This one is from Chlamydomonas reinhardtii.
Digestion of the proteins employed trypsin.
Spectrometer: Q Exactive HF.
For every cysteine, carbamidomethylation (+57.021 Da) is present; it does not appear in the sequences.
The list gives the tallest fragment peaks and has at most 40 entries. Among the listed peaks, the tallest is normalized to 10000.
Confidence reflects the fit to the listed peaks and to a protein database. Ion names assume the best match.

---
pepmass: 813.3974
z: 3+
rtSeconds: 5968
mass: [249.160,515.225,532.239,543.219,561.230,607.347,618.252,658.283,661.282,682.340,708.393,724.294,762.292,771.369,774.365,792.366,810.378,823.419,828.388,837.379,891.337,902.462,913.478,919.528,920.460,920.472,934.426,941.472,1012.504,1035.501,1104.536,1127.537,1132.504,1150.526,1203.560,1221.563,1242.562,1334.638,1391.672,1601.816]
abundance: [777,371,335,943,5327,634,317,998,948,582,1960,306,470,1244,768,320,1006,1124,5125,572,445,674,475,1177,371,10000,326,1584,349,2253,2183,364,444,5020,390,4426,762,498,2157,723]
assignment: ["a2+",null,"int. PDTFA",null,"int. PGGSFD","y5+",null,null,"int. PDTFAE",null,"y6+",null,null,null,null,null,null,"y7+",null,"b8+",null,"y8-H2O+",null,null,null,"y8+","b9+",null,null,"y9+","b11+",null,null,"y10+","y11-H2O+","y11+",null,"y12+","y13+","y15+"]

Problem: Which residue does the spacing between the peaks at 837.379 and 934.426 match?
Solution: gap=97.047; residue=proline (P); residue mass=97.053

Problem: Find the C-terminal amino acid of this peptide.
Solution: It is lysine (K).

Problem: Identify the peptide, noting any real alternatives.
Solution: LYPGGSFDPLGLADDPDTFAELK (0.99)

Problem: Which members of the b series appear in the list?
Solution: b8, b9 and b11.

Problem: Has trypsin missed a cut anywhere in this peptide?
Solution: None were missed.

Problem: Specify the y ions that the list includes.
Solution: y5, y6, y7, y8, y9, y10, y11, y12, y13 and y15.